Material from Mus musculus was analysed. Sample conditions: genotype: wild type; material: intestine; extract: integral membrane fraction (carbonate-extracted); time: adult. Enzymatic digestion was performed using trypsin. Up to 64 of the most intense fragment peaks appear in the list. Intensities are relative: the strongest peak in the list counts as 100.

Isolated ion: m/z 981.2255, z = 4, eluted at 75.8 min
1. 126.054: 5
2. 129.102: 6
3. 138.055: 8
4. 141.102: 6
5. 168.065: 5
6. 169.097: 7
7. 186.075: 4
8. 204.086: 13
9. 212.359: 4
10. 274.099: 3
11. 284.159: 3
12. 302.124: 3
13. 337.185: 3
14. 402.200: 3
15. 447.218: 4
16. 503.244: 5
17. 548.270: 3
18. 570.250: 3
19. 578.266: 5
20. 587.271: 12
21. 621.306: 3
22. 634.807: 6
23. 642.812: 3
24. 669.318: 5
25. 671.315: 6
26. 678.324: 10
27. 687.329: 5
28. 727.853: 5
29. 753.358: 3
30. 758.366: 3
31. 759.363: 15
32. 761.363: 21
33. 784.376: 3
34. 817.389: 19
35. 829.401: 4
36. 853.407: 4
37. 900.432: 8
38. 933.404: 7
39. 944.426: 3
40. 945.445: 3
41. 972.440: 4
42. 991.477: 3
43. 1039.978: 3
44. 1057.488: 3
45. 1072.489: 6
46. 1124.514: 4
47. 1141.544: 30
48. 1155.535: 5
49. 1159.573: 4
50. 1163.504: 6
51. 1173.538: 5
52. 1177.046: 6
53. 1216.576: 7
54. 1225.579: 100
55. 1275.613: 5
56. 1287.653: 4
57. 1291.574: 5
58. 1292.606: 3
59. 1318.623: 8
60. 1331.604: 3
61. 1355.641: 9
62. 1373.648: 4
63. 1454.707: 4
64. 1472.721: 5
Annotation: 447.218: y4, 548.270: y5, 759.363: y7, 933.404: y8, 1163.504: y10, 1291.574: y11, 753.358: y13^2+, 1057.488: y18^2+, 1141.544: y20^2+, 761.363: y20^3+, 1177.046: y21^2+, 1225.579: y22^2+, 817.389: y22^3+, 1318.623: y24^2+, 402.200: b4, 503.244: b5, 758.366: b8, 829.401: b9, 900.432: b10, 1072.489: b12, 1173.538: b13, 587.271: b13^2+, 1373.648: b15, 687.329: b15^2+, 1472.721: b16, 129.102: y1-18, 1216.576: y22-18^2+, 1155.535: b13-18, 578.266: b13-18^2+, 634.807: b14-18^2+, 1355.641: b15-18, 678.324: b15-18^2+, 1454.707: b16-18, 727.853: b16-18^2+, 141.102: int(PA-28), 169.097: int(PA), 284.159: int(SVP), 337.185: int(PAPA)
ID: TKGDTPASAAGDTLSVPAPAVQHEDTIKTEC(+71.04)PNTNEGK - strong, 90%
Mods: propionamide on C31
Molecular formula: C163H265N47O63S
Share of listed intensity explained: 77%
Backbone bonds with an ion: 20 of 37
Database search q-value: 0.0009